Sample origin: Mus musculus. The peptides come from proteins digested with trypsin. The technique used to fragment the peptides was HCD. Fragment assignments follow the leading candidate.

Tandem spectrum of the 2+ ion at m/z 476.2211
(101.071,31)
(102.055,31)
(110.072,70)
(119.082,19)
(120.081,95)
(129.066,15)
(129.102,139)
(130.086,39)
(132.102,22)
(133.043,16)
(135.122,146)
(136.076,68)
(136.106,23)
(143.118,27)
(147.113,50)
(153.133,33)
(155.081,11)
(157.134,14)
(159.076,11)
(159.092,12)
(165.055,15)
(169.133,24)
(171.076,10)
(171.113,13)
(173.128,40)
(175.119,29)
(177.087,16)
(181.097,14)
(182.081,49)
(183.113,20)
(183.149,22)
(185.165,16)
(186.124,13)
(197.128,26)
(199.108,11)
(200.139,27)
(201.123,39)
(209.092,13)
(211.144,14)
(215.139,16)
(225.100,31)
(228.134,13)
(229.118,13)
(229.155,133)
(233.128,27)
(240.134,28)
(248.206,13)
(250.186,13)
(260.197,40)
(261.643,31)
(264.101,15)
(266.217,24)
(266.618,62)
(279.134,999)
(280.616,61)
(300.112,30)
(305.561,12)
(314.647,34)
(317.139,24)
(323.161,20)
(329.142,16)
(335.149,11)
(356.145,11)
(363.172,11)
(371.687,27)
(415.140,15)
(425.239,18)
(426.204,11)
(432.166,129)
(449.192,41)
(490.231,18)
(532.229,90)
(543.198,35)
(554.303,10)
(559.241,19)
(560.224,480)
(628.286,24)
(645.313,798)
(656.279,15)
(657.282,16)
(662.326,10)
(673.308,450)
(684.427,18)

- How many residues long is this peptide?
  The peptide is 7 residues long.

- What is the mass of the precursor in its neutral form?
  That works out to 950.428 Da: (m/z − 1.00728) × 2.

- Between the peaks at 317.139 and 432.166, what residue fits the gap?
  That is a gap of 115.027, so it matches aspartate (D) (residue mass 115.027).

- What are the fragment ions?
  279.134: y2
645.313: a5
560.224: b4
673.308: b5
432.166: b3
532.229: a4
136.076: Imm-Y
280.616: b4^2
182.081: y1
543.198: b4-17
101.071: Imm-Q
300.112: b2-17
317.139: b2
183.149: int(LP-28)
133.043: a1
415.140: b3-17
656.279: b5-17
211.144: int(LP)

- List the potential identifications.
  C[+57.0215]RDQLPY - 0.95

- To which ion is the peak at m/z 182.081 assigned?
  The m/z 182.081 peak is y1, meaning the last residue (Y), charge 1+.

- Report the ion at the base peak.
  The peak at m/z 279.134 is y2: the last 2 residues (PY), charge 1+.

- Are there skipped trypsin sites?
  After R2; 1 in total.

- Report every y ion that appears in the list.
  y1 and y2.